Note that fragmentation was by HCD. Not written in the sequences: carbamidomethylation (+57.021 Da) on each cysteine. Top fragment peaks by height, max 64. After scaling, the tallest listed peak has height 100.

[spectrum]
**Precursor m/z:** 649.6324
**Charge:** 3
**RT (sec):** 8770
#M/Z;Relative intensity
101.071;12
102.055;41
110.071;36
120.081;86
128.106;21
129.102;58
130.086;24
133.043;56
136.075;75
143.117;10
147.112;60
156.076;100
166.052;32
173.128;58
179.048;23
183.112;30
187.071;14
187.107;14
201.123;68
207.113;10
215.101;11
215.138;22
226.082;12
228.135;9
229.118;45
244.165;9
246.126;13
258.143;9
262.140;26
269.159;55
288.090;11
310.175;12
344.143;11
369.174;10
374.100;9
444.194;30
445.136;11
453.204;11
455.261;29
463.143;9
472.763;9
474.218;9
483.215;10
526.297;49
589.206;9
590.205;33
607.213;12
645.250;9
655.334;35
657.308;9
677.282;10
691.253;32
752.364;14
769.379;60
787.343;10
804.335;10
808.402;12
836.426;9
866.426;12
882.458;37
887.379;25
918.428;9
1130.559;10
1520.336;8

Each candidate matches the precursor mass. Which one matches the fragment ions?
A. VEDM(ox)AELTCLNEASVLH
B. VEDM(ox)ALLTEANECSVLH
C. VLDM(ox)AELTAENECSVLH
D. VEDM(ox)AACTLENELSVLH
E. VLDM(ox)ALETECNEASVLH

VEDM(ox)AELTCLNEASVLH, candidate A. Per candidate, the matched b and y ions number 12 for A, 6 for B, 4 for C, 6 for D and 7 for E.

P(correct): 0.99
Ion assignments: [(102.06, "Imm-E"), (110.07, "Imm-H"), (133.04, "Imm-C(cam)"), (156.08, "y1"), (201.12, "a2"), (228.14, "y4++"), (229.12, "b2"), (258.14, "ASV internal"), (269.16, "y2"), (344.14, "b3"), (455.26, "y4"), (463.14, "EDM(ox)A internal"), (526.30, "y5"), (655.33, "y6"), (691.25, "b6"), (752.36, "y7-NH3"), (769.38, "y7"), (804.34, "b7"), (882.46, "y8"), (887.38, "b8-H2O")]